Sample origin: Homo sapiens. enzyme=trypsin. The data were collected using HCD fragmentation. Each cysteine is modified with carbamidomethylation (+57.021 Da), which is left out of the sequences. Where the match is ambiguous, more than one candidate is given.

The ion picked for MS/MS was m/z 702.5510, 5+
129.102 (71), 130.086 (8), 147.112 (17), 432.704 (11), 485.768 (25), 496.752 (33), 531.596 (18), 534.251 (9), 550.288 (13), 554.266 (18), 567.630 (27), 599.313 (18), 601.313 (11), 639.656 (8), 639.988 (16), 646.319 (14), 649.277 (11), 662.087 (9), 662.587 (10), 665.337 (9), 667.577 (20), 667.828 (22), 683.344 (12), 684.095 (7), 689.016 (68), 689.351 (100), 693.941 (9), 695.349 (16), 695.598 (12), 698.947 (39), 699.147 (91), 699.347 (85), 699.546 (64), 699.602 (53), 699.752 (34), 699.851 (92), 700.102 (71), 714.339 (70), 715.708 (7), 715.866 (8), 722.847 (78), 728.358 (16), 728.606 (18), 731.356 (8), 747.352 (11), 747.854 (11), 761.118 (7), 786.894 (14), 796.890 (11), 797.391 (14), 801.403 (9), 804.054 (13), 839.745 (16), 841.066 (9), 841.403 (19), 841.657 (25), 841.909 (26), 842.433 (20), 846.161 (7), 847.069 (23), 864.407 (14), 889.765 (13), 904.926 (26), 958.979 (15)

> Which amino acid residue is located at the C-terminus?
The residue is lysine (K).

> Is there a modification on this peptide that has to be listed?
None to report.

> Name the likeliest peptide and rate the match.
ARIEEDKKETEDKKTDVKEEDKSKDNSGEK
Confidence: very strong

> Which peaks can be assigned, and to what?
129.102 → y(1)-H2O+
130.086 → y(1)-NH3+
147.112 → y(1)+
432.704 → y(8)++
485.768 → b(8)++
496.752 → y(9)++
531.596 → y(14)+++
534.251 → y(5)+
550.288 → b(9)++
554.266 → y(10)++
567.630 → b(14)+++
599.313 → b(5)+
601.313 → b(15)+++
639.656 → b(16)+++
639.988 → b(16)+++ M+1
646.319 → y(17)+++
649.277 → y(6)+
665.337 → b(11)++
689.016 → y(18)+++
689.351 → y(18)+++ M+1
698.947 → parent-H2O^5
699.147 → parent-NH3^5
699.347 → parent-NH3^5 M+1
699.546 → parent-NH3^5 M+2
699.752 → parent-NH3^5 M+3
714.339 → b(6)+
722.847 → b(12)++
747.352 → y(13)++
747.854 → y(13)++ M+1
786.894 → b(13)++
796.890 → y(14)++
797.391 → y(14)++ M+1
801.403 → b(20)+++
804.054 → y(21)+++
839.745 → b(21)+++
842.433 → b(7)+
847.069 → y(22)+++
864.407 → y(8)+
889.765 → y(23)+++
904.926 → y(16)++
958.979 → b(16)++

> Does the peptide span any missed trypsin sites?
8, on the C-terminal side of R2, K7, K8, K13, K14, K18, K22 and K24.

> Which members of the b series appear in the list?
b5, b6, b7, b8, b9, b11, b12, b13, b14, b15, b16, b20 and b21.